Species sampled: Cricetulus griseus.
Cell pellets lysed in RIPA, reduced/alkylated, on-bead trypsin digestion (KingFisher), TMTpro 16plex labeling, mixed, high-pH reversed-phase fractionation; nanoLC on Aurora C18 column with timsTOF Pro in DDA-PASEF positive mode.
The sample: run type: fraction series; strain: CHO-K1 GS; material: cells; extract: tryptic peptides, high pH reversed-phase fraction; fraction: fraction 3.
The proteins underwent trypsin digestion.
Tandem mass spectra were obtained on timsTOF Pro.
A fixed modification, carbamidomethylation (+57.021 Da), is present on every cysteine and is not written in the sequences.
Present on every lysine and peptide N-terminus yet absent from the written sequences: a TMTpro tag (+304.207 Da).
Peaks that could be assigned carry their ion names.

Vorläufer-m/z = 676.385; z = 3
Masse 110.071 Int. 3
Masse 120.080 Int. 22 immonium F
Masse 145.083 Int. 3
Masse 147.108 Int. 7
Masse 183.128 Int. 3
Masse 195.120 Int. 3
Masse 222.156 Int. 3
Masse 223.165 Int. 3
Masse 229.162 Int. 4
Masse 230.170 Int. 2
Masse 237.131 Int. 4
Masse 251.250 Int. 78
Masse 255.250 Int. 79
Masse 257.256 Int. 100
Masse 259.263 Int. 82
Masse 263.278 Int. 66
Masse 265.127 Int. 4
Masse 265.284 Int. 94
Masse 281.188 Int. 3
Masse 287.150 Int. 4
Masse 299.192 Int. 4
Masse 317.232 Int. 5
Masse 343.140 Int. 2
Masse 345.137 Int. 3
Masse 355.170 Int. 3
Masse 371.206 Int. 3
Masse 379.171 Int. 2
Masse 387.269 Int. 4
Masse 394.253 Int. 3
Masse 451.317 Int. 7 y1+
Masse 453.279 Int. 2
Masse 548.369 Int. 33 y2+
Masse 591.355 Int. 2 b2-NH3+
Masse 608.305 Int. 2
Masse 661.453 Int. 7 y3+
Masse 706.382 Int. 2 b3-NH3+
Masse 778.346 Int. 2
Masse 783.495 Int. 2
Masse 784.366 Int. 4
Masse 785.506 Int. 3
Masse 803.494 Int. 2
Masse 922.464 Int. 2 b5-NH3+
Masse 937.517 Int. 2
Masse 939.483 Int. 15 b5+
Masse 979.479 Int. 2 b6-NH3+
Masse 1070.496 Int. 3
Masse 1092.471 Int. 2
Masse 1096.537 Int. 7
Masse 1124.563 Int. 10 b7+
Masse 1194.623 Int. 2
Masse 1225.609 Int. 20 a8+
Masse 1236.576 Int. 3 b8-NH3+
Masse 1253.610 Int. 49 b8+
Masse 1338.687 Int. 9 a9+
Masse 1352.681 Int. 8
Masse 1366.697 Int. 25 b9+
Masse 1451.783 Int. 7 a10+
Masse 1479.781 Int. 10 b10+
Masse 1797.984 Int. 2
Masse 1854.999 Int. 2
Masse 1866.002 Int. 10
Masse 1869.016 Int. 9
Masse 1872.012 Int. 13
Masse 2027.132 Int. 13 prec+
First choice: FRDTDGQELLPK [0.99]
Molecular formula: C78[13C]14H149N19[15N]4O27 | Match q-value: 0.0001 | Observed mass: 2026.133 Da